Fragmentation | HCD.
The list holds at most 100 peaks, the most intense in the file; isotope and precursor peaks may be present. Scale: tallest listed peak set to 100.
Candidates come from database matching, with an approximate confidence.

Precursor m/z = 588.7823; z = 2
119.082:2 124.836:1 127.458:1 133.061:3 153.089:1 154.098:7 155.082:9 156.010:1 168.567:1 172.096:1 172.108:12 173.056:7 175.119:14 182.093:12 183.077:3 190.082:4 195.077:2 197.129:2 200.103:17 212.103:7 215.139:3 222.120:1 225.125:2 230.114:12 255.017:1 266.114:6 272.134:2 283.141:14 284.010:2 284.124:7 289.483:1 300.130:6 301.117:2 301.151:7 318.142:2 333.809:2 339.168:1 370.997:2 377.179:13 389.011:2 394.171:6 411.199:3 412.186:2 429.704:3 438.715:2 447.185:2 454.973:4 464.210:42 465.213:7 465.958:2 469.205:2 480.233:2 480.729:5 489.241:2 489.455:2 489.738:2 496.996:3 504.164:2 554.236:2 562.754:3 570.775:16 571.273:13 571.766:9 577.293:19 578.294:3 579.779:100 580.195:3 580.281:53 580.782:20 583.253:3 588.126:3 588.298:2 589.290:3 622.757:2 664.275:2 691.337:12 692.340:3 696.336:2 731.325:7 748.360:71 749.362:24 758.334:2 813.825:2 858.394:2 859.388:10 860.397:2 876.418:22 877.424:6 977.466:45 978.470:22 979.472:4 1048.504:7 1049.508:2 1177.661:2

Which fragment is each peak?
y1 (175.119), y3 (377.179), y4 (464.210), y5 (577.293), y6 (691.337), y7 (748.360), y8 (876.418), y8++ (438.715), y9 (977.466), y9++ (489.241), y10 (1048.504), b2 (200.103), b3 (301.151), y2-H2O (272.134), y4-NH3 (447.185), y8-NH3 (859.388), y8-H2O++ (429.704), y9-H2O++ (480.233), y9-NH3++ (480.729), b2-H2O (182.093), b2-NH3 (183.077), b3-H2O (283.141), b3-NH3 (284.124), b4-H2O (411.199), b4-NH3 (412.186), b5-NH3 (469.205), b6-NH3 (583.253), b7-NH3 (696.336), a2 (172.108), prec-H2O++ (579.779), internal-TQ-H2O (212.103), internal-TQ (230.114), internal-QGN (300.130), y4 iso1 (465.213), y9++ iso1 (489.738), y5 iso1 (578.294), prec-H2O++ iso1 (580.281), prec-H2O++ iso2 (580.782), y6 iso1 (692.340), y7 iso1 (749.362), y8-NH3 iso1 (860.397), y8 iso1 (877.424), y9 iso1 (978.470), y9 iso2 (979.472), y10 iso1 (1049.508)

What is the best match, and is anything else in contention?
QATQGNISSDR (prob. 0.99)